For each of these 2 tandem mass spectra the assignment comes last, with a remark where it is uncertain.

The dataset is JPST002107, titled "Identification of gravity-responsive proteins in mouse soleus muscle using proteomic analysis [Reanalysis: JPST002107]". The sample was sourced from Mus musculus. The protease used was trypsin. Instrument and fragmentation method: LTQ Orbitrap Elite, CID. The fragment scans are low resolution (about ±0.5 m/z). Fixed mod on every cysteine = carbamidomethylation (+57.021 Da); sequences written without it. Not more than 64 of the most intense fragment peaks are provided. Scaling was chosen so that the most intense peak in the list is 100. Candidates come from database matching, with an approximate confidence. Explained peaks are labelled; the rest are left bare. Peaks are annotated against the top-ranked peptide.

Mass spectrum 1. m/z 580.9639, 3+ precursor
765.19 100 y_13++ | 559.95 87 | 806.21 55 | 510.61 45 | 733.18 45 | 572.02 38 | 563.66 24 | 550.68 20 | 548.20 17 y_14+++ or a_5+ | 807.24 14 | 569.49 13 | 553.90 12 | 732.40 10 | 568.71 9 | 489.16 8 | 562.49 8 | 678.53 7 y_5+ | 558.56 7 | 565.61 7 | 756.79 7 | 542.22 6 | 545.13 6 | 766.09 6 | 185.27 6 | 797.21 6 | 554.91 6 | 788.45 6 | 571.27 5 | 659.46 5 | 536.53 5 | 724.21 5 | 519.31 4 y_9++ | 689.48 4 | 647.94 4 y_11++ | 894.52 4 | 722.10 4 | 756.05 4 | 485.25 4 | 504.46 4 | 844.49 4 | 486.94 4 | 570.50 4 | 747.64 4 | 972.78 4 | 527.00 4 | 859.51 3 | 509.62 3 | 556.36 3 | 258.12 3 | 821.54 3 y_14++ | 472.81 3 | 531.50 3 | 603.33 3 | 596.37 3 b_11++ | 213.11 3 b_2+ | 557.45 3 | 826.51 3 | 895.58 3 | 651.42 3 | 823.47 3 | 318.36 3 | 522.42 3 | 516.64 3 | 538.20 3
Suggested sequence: VISM(+15.99)EKGGNMKEVFR
Confidence in the match: 75%

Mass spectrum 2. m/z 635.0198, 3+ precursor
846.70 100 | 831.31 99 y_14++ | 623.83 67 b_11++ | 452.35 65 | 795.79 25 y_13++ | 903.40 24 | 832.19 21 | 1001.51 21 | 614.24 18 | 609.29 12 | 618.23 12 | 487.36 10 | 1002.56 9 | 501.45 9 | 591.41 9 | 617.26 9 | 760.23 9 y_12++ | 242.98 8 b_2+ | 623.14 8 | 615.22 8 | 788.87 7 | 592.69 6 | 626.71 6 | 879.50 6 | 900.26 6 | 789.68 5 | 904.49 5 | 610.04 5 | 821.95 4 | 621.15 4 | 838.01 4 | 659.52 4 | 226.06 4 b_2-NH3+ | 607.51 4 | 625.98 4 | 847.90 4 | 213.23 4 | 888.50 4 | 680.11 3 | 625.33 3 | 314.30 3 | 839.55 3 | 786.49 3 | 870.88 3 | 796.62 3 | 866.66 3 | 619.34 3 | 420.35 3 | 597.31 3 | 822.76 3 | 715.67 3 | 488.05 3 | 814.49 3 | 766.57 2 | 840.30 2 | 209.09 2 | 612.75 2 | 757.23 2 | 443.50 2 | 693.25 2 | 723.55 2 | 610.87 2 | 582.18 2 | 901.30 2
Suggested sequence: NQAADQITKLYHLFLK
Confidence in the match: 90%
Elemental formula: C88H139N23O24 | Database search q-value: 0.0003 | Stretches of unproven order: N1-Q2, D5-Y11, H12-K16